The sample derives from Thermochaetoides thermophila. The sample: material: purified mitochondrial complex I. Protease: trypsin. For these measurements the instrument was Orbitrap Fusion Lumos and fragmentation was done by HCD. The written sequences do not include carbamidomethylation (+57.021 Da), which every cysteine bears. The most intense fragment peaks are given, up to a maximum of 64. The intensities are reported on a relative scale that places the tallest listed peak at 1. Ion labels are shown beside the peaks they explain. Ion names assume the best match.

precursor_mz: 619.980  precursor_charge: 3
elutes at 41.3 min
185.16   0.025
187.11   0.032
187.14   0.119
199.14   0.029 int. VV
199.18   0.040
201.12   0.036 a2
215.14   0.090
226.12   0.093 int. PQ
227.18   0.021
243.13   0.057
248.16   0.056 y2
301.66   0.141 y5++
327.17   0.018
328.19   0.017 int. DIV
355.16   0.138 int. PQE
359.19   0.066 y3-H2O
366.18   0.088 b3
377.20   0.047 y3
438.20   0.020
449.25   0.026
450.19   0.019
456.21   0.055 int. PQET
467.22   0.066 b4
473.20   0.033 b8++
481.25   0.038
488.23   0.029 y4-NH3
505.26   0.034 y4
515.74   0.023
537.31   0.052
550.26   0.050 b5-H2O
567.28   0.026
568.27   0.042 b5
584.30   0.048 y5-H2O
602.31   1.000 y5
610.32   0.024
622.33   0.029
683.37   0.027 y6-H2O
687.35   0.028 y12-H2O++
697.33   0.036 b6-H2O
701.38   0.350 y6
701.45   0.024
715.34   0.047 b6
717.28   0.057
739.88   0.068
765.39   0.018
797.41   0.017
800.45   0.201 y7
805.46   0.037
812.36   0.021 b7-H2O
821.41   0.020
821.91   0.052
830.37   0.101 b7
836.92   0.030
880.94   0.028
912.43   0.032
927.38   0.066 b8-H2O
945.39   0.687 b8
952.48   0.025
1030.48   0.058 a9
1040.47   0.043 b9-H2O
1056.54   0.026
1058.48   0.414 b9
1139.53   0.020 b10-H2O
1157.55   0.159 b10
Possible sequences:
- DLHTTFDDIVVPQETK, 0.99
Chemical formula: C82H128N20O29
Theoretical neutral mass: 1856.9156 Da
Explained intensity: 80%
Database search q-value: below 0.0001
Source protein: AAA+ ATPase domain-containing protein (CTHT_0001250, G0RZ07)
Location: 785-800
Order not shown by the fragments: D1-H3, T15-K16